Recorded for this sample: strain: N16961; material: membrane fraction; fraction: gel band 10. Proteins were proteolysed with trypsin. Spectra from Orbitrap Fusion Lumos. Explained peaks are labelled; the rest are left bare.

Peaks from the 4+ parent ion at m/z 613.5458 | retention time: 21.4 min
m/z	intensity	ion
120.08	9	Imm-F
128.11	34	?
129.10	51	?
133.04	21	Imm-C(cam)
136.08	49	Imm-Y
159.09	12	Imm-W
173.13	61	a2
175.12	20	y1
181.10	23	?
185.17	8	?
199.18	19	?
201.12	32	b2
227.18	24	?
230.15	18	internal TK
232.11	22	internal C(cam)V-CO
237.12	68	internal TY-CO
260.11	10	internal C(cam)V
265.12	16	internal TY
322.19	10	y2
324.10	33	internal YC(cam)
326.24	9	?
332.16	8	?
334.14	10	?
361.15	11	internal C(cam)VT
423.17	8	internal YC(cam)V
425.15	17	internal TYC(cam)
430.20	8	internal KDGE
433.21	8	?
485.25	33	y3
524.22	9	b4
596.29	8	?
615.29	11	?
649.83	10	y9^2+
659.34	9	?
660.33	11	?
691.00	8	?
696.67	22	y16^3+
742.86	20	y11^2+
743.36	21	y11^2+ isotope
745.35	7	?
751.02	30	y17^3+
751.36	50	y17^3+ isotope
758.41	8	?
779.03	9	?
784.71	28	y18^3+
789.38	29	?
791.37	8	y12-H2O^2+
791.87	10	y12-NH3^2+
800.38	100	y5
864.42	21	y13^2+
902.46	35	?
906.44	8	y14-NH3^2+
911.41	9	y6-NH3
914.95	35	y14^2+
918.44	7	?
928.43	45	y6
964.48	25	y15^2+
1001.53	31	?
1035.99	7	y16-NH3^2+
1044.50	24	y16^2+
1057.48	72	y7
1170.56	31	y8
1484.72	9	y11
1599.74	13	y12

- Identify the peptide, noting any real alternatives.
  1) VTYC(cam)VTKDGEKIEQWEYFR | firm

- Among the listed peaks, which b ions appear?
  b2 and b4.

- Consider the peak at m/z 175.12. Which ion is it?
  That peak, m/z 175.12, is y1: the last residue (R), charge 1+.

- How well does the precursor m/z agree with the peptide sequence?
  The m/z should be 613.5467 in theory, so the error is -1.4 ppm.

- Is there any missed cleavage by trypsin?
  Yes: after K7 and K11 (2 in all).